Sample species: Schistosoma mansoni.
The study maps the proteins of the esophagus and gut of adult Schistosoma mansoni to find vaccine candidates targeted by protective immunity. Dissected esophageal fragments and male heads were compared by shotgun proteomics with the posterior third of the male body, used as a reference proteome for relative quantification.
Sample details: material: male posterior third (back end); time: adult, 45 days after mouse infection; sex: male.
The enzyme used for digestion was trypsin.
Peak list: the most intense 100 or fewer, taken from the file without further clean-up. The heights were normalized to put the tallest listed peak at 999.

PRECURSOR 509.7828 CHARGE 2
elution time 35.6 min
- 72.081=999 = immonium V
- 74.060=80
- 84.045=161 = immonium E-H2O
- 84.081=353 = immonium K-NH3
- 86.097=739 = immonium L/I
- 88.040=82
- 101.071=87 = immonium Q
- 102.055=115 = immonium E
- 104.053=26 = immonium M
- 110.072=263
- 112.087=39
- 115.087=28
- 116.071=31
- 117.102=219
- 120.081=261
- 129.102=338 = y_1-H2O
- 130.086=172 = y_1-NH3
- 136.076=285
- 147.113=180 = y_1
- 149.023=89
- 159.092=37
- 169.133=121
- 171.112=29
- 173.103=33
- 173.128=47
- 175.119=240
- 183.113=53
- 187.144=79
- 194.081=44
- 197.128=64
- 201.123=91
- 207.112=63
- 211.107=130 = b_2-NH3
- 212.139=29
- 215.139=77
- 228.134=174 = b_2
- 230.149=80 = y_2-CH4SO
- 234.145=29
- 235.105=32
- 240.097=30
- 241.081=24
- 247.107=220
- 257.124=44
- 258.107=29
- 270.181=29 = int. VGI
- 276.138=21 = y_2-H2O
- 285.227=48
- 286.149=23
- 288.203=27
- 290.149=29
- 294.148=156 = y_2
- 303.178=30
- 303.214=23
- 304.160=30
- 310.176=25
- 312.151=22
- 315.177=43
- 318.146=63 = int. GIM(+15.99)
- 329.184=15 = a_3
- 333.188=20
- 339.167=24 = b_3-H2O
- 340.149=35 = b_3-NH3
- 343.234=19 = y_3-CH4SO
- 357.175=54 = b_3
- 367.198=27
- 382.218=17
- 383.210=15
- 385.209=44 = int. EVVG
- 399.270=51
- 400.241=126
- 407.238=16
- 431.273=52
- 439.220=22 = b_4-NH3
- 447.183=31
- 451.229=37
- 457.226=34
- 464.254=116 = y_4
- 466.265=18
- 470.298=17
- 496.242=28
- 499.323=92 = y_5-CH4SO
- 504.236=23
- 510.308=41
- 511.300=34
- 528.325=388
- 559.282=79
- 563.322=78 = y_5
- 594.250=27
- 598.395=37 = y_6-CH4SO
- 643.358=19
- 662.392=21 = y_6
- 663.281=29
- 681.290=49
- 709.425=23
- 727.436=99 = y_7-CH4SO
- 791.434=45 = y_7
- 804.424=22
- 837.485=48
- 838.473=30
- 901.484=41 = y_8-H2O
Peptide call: VQEVVGIM(+15.99)K
Match probability: 99%
Molecular formula: C44H79N11O14S; Theoretical neutral mass: 1017.5529 Da; Precursor mass error: -1.8 ppm; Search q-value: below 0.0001; From protein: Putative synaptobrevin (G4V9V4); Location: 20-28; Protein's organism: Schistosoma mansoni; Neutral mass: 1017.551 Da